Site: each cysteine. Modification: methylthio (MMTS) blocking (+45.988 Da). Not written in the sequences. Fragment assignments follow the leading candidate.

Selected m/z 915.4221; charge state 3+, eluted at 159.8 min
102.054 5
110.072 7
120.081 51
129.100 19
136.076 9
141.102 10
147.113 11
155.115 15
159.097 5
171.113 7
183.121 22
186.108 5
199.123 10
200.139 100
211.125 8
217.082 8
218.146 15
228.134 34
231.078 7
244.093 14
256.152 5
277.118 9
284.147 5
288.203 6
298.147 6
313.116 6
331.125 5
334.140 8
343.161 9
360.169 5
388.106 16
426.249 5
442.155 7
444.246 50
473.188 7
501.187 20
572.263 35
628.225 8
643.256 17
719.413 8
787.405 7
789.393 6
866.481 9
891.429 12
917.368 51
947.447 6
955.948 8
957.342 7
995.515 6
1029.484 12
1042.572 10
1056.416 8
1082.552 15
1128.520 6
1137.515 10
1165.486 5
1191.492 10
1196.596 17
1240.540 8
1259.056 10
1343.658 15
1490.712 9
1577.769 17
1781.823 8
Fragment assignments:
147.113  y1 +K
218.146  y2 +A
444.246  y4 +PE
719.413  y6 +FK
866.481  y7 +F
995.515  y8 +E
1082.552  y9 +S
1196.596  y10 +N
1343.658  y11 +F
1490.712  y12 +F
1577.769  y13 +S
789.393  y13^2+
1781.823  y15 +GF
891.429  y15^2+
955.948  y16^2+ +E
1029.484  y17^2+ +F
1137.515  y19^2+ +SE
1259.056  y21^2+ +DQ
228.134  b2 +NI
343.161  b3 +D
947.447  y16-NH3^2+
1128.520  y19-H2O^2+
200.139  a2
217.082  int SE
244.093  int DQ
277.118  int EF
313.116  int DQS-H2O
331.125  int DQS
334.140  int FEG
102.054  imm E
120.081  imm F
Peptide: NIDQSEFEGFSFFNSEFFKPEAK
Confidence: high
PTMs: none
Formula: C128H174N28O40
Intensity explained: 57%
Cleavages seen: 17 of 22
Protein: Protein kinase C (PRKCB, A0A1D5PUY5)
Protein positions: 649-671
Precursor neutral mass: 2743.244 Da

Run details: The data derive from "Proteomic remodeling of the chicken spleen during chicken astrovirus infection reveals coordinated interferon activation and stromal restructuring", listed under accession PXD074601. The sample derives from Gallus gallus. Experimental condition: strain: specific-pathogen-free White Leghorn; material: spleen; time: 4 days post-infection. Proteolysis was carried out with trypsin. Run on Q Exactive.